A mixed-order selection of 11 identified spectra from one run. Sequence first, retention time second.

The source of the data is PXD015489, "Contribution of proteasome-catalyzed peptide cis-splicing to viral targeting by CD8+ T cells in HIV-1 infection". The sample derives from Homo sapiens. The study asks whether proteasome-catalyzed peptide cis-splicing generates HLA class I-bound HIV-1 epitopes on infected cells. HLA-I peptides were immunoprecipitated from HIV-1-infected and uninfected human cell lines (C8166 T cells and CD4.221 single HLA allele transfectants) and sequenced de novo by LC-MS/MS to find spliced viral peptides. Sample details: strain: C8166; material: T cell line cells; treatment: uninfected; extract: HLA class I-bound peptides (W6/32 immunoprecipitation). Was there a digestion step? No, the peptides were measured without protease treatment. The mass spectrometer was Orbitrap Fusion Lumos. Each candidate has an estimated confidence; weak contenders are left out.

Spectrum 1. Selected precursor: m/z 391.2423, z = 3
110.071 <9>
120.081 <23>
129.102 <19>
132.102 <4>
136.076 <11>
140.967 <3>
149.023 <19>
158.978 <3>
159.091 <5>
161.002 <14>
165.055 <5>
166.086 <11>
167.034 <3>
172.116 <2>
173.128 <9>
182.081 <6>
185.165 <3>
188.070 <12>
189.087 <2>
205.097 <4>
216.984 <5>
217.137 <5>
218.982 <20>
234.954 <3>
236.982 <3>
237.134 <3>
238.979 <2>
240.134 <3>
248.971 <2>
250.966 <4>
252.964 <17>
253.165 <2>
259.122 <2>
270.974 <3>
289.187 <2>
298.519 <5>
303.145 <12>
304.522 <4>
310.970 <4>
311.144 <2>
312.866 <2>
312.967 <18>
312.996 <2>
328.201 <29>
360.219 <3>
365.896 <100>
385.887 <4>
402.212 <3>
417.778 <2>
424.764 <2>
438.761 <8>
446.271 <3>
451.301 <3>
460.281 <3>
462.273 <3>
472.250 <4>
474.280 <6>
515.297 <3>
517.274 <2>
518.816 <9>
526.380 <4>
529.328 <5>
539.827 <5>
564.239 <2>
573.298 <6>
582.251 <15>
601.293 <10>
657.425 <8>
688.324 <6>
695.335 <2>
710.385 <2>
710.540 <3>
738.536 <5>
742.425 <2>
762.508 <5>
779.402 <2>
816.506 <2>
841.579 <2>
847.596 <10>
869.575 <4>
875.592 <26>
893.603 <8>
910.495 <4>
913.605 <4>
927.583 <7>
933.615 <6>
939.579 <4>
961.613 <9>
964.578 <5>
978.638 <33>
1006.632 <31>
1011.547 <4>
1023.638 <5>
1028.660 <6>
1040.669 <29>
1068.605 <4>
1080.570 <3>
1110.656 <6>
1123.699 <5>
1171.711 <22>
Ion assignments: y1 (166.086), y2 (303.145), y3 (402.212), y4 (515.297), y7 (927.583), y8 (1040.669), b4 (529.328), b5 (657.425), b7 (869.575), b8 (1006.632), y8-NH3 (1023.638), a2 (217.137), a7 (841.579), a8 (978.638), p (1171.711), H immonium (110.071), F immonium (120.081)
Proposed sequence: MLRKKIVHF
Chance of being right: 99%
tR = 27.7 min

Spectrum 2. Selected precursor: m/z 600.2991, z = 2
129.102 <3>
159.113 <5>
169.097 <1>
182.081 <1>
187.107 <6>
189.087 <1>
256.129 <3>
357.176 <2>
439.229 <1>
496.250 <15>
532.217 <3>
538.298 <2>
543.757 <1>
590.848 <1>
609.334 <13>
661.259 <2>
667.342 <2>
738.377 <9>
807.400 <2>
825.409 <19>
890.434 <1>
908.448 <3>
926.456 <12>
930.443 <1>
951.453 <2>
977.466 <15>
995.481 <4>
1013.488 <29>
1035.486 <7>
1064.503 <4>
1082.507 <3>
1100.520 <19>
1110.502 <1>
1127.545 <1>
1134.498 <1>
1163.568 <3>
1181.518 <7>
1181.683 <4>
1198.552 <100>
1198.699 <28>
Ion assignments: y1 (182.081), y3 (439.229), y4 (496.250), y5 (609.334), y6 (738.377), y7 (825.409), y8 (926.456), y9 (1013.488), y10 (1100.520), b2 (187.107), y7-H2O (807.400), y8-H2O (908.448), y9-H2O (995.481), y10-H2O (1082.507), b2-H2O (169.097), b3-H2O (256.129), b4-H2O (357.176), a2 (159.113), ST internal (189.087)
Proposed sequence: VSSTSEIGTRY
Chance of being right: 99%
Another precursor seems to contribute: REMDELRSY, 2+, precursor 599.78. Ions: b4 (532.217), y4 (538.298), b5 (661.259), y5 (667.342), b7 (930.443)
tR = 31.3 min

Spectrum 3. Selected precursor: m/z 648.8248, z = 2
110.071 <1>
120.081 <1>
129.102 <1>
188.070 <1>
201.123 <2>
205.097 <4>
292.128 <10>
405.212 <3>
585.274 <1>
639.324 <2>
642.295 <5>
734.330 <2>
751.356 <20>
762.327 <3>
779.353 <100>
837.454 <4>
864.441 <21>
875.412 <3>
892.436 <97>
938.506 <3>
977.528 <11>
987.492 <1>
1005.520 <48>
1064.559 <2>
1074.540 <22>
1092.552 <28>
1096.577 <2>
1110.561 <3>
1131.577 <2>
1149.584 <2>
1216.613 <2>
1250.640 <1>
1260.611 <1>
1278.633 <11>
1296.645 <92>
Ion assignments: y1 (205.097), y2 (292.128), y3 (405.212), b5 (585.274), b6 (642.295), b7 (779.353), b8 (892.436), b9 (1005.520), b10 (1092.552), b7-NH3 (762.327), b8-NH3 (875.412), b10-H2O (1074.540), a7 (751.356), a8 (864.441), a9 (977.528), a10 (1064.559), p (1296.645), IS internal (201.123), H immonium (110.071)
Proposed sequence: REQGNGHIISW
Chance of being right: 99%
tR = 36.4 min

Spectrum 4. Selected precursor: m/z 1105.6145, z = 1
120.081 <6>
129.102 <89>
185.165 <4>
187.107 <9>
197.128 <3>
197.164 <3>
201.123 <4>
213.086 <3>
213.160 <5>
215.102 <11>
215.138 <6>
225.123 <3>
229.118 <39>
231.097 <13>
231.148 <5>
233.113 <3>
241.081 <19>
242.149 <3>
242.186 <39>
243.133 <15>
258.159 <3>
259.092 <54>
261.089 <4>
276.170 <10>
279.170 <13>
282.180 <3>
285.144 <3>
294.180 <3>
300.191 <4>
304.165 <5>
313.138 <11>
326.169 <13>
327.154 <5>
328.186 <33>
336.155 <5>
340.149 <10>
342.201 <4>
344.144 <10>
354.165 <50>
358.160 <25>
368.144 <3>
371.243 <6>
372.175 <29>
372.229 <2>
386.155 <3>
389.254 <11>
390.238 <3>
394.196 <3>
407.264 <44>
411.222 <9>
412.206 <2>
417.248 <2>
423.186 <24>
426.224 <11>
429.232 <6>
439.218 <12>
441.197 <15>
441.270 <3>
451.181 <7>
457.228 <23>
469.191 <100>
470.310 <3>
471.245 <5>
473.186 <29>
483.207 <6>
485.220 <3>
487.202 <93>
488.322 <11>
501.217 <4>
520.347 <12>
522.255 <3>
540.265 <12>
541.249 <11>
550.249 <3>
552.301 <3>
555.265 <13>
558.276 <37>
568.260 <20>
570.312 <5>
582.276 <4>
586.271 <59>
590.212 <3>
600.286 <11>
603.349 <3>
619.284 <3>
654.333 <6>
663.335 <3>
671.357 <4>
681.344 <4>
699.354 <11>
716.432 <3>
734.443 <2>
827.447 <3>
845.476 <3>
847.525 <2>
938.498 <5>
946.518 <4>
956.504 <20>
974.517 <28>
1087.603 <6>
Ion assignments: y2 (279.170), y3 (407.264), y4 (520.347), y6 (734.443), y7 (847.525), b2 (259.092), b3 (372.175), b4 (487.202), b5 (586.271), b6 (699.354), b7 (827.447), b8 (974.517), y3-H2O (389.254), y6-H2O (716.432), b4-H2O (469.191), b5-H2O (568.260), b6-H2O (681.344), b8-H2O (956.504), a2 (231.097), a5 (558.276), a6 (671.357), a8 (946.518), p-H2O (1087.603), LDV internal (328.186), ELD-H2O internal (340.149), ELD internal (358.160), LDVL internal (441.270), ELDV internal (457.228), VLKF internal (488.322), F immonium (120.081)
Proposed sequence: EELDVLKFL
Chance of being right: 99%
tR = 84.9 min

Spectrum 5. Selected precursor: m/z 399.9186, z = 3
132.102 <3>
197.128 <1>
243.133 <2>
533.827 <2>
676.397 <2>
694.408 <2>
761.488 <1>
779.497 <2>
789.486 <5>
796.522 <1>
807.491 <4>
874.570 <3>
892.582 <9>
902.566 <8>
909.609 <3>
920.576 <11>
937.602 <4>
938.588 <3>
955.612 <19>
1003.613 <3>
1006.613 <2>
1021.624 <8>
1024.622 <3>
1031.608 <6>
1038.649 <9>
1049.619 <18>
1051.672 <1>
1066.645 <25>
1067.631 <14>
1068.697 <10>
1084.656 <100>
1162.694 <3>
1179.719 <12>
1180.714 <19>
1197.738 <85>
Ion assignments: y1 (132.102), y7 (955.612), y8 (1068.697), b2 (243.133), b7 (937.602), b8 (1066.645), b8 2+ (533.827), y7-NH3 (938.588), y8-NH3 (1051.672), b5-NH3 (694.408), b6-NH3 (807.491), b7-NH3 (920.576), b8-NH3 (1049.619), a7 (909.609), a8 (1038.649), p (1197.738)
Proposed sequence: ELRRRLLEL
Chance of being right: 99%
tR = 38.2 min

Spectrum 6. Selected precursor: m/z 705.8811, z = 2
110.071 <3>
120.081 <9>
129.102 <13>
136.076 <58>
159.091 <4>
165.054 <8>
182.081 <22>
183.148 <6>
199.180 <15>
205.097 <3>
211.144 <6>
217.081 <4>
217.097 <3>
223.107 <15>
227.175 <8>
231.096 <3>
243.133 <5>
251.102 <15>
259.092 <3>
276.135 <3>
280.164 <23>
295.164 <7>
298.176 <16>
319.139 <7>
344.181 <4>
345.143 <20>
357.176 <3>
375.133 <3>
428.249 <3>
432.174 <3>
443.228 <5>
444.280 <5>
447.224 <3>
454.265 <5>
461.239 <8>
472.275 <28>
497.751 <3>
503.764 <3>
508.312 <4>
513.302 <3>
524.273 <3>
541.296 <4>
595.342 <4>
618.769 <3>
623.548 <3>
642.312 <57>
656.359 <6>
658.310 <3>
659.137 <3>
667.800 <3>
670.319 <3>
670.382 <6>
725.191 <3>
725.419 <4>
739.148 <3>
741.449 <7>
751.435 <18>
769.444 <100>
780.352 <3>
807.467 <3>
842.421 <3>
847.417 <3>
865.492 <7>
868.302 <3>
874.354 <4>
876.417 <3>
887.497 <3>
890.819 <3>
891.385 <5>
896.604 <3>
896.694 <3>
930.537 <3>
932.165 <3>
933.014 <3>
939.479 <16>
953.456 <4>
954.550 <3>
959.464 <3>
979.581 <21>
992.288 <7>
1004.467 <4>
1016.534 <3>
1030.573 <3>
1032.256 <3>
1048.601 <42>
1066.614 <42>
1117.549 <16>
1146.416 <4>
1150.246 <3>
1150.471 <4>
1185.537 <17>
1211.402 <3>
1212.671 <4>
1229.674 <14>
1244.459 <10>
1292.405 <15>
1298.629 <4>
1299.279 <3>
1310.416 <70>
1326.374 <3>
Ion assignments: y1 (182.081), y2 (345.143), y3 (432.174), y5 (642.312), y7 (842.421), y8 (939.479), b4 (472.275), b6 (670.382), b7 (769.444), b9 (979.581), b10 (1066.614), b11 (1229.674), b4-H2O (454.265), b7-H2O (751.435), b10-H2O (1048.601), a4 (444.280), a7 (741.449), IP-CO internal (183.148), IP internal (211.144), SY-CO internal (223.107), TE internal (231.096), EI internal (243.133), SY internal (251.102), PTV-H2O internal (280.164), PTV internal (298.176), TEI internal (344.181), PLSY internal (461.239), PTVPL internal (508.312), PTVPLS internal (595.342), Y immonium (136.076)
Proposed sequence: KTEIPTVPLSYY
Chance of being right: 99%
tR = 63.6 min

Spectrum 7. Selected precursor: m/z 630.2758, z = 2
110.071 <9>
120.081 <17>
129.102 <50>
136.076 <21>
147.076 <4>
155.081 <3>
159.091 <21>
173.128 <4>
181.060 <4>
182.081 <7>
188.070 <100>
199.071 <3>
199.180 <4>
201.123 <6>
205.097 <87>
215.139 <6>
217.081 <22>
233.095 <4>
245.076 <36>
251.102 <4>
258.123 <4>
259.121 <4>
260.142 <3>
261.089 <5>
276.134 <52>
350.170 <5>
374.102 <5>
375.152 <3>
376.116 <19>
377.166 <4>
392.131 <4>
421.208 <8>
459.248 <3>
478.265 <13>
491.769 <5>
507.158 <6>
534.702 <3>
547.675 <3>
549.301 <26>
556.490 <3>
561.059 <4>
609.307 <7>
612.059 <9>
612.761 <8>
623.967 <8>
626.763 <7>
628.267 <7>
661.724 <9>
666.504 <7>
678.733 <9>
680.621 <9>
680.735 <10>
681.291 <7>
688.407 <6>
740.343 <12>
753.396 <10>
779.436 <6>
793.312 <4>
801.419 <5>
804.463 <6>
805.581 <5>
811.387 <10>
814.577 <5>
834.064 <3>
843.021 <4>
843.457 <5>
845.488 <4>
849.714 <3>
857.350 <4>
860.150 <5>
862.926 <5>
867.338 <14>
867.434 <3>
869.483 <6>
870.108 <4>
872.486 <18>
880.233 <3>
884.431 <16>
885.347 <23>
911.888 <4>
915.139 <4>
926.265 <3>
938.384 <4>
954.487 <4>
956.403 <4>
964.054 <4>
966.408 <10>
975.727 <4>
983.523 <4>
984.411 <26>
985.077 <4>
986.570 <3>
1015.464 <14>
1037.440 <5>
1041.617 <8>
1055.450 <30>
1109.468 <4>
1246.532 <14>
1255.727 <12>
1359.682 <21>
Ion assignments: y1 (205.097), y2 (276.134), y6 (753.396), y7 (884.431), y8 (1015.464), b2 (245.076), b3 (376.116), b4 (507.158), b7 (885.347), b8 (984.411), b9 (1055.450), y2-H2O (258.123), b7-H2O (867.338), b8-H2O (966.408), b9-H2O (1037.440), a2 (217.081), a7 (857.350), SYV internal (350.170), EMM internal (392.131), SYVA internal (421.208), KSYV internal (478.265), Y immonium (136.076), W immonium (159.091)
Proposed sequence: DEMMKSYVAW
Chance of being right: 99%
tR = 64.4 min

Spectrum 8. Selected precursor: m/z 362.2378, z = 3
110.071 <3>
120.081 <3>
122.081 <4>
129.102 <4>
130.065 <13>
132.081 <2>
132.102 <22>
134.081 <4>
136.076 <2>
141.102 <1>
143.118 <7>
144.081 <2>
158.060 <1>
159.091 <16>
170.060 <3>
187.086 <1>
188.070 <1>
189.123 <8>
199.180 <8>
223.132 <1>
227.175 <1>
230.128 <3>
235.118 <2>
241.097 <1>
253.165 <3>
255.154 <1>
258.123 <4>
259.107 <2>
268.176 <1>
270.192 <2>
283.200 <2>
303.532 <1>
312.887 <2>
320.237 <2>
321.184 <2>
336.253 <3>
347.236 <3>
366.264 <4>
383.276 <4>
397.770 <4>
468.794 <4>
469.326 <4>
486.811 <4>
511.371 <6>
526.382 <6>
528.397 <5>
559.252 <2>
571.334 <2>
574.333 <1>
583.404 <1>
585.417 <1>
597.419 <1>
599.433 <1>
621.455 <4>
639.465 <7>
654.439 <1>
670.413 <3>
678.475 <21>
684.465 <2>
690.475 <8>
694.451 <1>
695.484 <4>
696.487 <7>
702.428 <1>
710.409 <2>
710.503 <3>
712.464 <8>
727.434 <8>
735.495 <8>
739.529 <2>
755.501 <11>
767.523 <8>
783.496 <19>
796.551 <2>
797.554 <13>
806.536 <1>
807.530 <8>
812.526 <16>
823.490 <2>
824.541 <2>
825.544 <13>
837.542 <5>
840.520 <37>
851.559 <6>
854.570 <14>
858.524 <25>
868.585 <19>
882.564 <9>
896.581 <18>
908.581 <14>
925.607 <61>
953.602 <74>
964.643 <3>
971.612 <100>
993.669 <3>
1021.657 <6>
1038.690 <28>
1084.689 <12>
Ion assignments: y1 (132.102), y2 (189.123), y5 (574.333), y6 (702.428), y7 (858.524), y8 (971.612), b2 (227.175), b3 (383.276), b4 (511.371), b5 (639.465), b5 2+ (320.237), b6 (825.544), b7 (896.581), b8 (953.602), b5-H2O (621.455), b6-H2O (807.530), b8-NH3 2+ (468.794), a2 (199.180), a6 (797.554), a7 (868.585), a8 (925.607), LRKK internal (526.382), W immonium (159.091)
Proposed sequence: LLRKKWAGL
Chance of being right: 99%
tR = 31.8 min

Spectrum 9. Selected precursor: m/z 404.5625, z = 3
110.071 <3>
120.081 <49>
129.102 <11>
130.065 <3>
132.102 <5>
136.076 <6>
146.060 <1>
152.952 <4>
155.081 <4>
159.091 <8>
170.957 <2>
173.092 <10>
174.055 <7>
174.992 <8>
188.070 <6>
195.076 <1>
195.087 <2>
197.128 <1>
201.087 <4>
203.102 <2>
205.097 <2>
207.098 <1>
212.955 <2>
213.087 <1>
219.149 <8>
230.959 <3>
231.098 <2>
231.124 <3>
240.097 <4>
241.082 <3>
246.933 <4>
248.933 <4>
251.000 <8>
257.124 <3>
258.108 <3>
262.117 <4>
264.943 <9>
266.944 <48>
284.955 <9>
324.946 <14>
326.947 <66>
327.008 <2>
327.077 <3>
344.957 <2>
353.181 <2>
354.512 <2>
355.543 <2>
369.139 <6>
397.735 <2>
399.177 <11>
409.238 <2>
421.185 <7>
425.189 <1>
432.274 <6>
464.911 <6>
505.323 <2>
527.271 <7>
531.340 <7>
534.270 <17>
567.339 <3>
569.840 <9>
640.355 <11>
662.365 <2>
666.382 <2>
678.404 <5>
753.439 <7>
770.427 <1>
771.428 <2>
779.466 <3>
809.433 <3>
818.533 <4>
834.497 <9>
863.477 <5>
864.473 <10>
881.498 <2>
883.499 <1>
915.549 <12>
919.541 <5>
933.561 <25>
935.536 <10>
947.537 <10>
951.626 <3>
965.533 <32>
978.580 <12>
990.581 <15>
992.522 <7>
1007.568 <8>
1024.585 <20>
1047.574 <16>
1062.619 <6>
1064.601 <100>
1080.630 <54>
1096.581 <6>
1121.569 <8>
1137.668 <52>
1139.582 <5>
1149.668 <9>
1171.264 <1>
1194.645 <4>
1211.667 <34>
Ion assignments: y3 (421.185), y4 (534.270), y5 (662.365), y6 (809.433), y7 (965.533), y8 (1064.601), b5 (678.404), b8 (1062.619), y8-NH3 (1047.574), a2 (219.149), p (1211.667), RFK internal (432.274), VRFK internal (531.340), F immonium (120.081)
Proposed sequence: FVRFKIRDM
Chance of being right: 99%
Another precursor seems to contribute: AEEQLLKHGW, 3+, precursor 404.21. Ions: b2 (201.087), y1 (205.097), y2 (262.117), y3 (399.177), y4 (527.271), y5 (640.355), y6 (753.439), y7 (881.498), y9 (1139.582)
tR = 39.0 min

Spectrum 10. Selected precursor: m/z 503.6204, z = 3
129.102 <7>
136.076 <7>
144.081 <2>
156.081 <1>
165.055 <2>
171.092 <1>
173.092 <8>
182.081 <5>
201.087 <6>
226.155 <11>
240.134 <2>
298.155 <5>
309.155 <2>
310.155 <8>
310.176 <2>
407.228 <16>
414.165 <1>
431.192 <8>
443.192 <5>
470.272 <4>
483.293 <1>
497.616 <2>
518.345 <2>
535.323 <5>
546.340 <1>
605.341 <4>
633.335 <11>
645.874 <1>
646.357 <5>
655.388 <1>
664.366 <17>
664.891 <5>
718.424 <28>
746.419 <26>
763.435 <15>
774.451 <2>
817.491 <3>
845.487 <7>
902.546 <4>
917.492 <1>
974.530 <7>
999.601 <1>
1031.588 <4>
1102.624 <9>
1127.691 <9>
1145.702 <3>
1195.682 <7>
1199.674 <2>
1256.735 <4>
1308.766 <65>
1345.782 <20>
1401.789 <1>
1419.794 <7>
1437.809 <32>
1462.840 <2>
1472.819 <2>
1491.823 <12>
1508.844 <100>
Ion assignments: y1 (182.081), y2 (310.176), y3 (407.228), y4 (535.323), y5 (664.366), y6 (763.435), y9 (1195.682), y10 (1308.766), y11 (1437.809), b2 (201.087), b4 (470.272), b5 (633.335), b6 (746.419), b7 (845.487), b8 (974.530), b9 (1102.624), b10 (1199.674), y5-H2O (646.357), y11-H2O (1419.794), b11-H2O 2+ (655.388), a2 (173.092), a5 (605.341), a6 (718.424), a7 (817.491), p-H2O 3+ (497.616), p (1508.844), KP internal (226.155), EKPK internal (483.293), IRYL internal (546.340), Y immonium (136.076)
Proposed sequence: AEIRYLVEKPKY
Chance of being right: 99%
tR = 35.5 min

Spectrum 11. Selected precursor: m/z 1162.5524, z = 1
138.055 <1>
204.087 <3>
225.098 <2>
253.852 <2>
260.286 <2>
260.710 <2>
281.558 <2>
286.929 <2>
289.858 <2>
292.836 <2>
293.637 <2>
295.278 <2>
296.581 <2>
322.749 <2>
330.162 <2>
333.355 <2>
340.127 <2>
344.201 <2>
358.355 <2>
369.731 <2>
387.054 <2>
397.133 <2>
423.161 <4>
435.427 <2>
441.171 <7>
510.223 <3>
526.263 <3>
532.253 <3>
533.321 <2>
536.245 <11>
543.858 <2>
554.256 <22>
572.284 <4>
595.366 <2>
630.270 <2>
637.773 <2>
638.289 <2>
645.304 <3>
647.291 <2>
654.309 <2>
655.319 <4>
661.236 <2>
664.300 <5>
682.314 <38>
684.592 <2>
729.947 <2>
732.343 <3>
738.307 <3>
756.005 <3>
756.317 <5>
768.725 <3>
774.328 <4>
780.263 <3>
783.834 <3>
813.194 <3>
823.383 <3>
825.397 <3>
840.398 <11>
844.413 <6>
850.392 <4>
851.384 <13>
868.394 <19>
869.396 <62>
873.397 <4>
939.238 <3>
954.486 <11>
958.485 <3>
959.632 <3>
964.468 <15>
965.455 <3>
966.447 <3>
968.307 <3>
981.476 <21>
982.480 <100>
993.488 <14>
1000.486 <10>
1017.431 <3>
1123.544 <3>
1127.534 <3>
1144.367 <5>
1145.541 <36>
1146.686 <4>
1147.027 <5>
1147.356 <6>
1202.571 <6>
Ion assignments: b2 (225.098), b3 (340.127), b4 (441.171), b5 (554.256), b6 (682.314), b7 (868.394), b8 (981.476), b4-H2O (423.161), b5-H2O (536.245), b6-H2O (664.300), a5 (526.263), a7 (840.398)
Proposed sequence: HSDTIQWLY
Chance of being right: 99%
tR = 62.3 min